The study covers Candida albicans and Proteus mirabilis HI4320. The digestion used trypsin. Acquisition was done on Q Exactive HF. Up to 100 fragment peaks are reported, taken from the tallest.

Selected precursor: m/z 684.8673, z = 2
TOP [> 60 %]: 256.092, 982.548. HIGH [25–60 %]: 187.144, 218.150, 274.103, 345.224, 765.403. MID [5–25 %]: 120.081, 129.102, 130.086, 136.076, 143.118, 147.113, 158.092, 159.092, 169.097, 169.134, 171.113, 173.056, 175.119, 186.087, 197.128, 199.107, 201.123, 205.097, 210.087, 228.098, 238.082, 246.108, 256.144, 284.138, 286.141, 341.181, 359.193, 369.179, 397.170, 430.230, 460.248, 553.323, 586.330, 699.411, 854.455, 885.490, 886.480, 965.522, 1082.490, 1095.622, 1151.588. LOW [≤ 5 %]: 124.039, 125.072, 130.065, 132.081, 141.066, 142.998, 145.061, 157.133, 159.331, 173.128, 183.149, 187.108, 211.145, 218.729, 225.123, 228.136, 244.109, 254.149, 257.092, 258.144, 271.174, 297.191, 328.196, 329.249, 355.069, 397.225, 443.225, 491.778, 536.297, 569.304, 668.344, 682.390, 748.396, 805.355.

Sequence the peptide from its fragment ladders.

Precursor m/z 684.8673, charge 2+, neutral mass 1367.720 Da.

In the y series, reading runs from the C-terminus and begins at water plus a proton (19.018):
y1 147.113: +128.095 = K
y2 218.150: +71.037 = A
y4 430.230: +212.080 = perhaps D + P (order unknown)
y5 586.330: +156.100 = R
y6 699.411: +113.081 = L/I
y7 885.490: +186.079 = W
y8 982.548: +97.058 = P
y9 1095.622: +113.074 = L/I
Beyond the last y ion, up to the whole peptide (MH+): 273.11 = perhaps C(+57.02) + L/I, or S + W (order unknown)

b series, read from the N-terminus, starting from a proton (1.007):
b2 173.056: +172.049 = perhaps D + G (order unknown)
b3 274.103: +101.047 = T
b(n) 1151.588: +877.485 = a gap, left open
Subtract the last b ion from the whole peptide (MH+, less water): 199.13 = perhaps A + K (order unknown)

Sequence with mass gaps: [172.049]TLPWLR[212.080]AK. I and L are not distinguished.

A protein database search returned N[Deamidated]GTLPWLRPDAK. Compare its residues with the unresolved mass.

172.049: N[Deamidated]G, 172.048 by calculation
212.080: PD, 212.080 by calculation
The whole peptide comes to 1367.720 Da, against 1367.720 measured.

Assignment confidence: firm
Ions assigned:
y8 982.548
b3-H2O 256.092
b3 274.103
int PWLRPD 765.403
y2 218.150
y7 885.490
y1-H2O 129.102
y1 147.113
a3 246.108
b2 173.056
y1-NH3 130.086
int PW 284.138
int PW-CO 256.144
b4-H2O 369.179
y5 586.330
y4 430.230
int PWLR 553.323
y6 699.411
y2-NH3 201.123
immonium W 159.092
y9 1095.622
b10 1151.588
y8-NH3 965.522
y8^2 491.778
int LP-CO 183.149
a2 145.061
int LP 211.145
y6-NH3 682.390
y5-NH3 569.304
int LPW 397.225